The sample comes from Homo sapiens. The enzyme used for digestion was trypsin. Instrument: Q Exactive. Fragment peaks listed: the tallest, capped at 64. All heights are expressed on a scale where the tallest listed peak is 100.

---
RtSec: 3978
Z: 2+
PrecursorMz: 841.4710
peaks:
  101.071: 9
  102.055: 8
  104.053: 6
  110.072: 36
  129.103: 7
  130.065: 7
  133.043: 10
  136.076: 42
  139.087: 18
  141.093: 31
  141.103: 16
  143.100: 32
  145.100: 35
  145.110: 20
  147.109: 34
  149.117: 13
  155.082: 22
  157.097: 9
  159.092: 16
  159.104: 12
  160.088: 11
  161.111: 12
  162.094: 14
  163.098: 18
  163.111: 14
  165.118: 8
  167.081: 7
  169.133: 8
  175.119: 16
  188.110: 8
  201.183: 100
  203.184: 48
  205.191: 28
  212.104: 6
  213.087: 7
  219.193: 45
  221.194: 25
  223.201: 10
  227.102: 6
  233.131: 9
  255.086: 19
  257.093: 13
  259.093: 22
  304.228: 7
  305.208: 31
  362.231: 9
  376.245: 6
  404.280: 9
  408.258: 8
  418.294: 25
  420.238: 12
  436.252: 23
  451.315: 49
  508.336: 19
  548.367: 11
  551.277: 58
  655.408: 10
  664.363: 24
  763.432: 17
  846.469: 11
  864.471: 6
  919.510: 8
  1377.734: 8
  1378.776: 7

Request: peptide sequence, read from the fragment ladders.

The precursor appears at m/z 841.4710 with charge 2+; its neutral mass is 1680.927 Da.

In the y series, reading runs from the C-terminus and begins at water plus a proton (19.018):
y1 451.315: +432.297 = K(+304.21)
y2 508.336: +57.021 = G
y3 655.408: +147.072 = F
y5 919.510: +264.102 = perhaps T + Y (order unknown)
What is left from the last y ion to MH+: 762.42 = an unresolved gap

b series | from N-terminus | start H+ (1.007):
b1 436.252: +435.245 = M with the terminal +304.21
b2 551.277: +115.025 = D
b3 664.363: +113.086 = L/I
b4 763.432: +99.069 = V
b5 864.471: +101.039 = T

b 864.471 plus y 655.408 differs from the neutral mass plus two protons by 163.06 = Y

The matched sequence, (itraq8)-MDLVTYFGK(itraq8), has a theoretical mass of 1680.937 Da. Note that the steps do not separate L from I.

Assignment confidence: 0.99
Peak labels: 104.053 immonium M, 136.076 immonium Y, 305.208 intact tag, 408.258 a1, 436.252 b1, 451.315 y1, 508.336 y2, 551.277 b2, 655.408 y3, 664.363 b3, 763.432 b4, 846.469 b5-H2O, 864.471 b5, 919.510 y5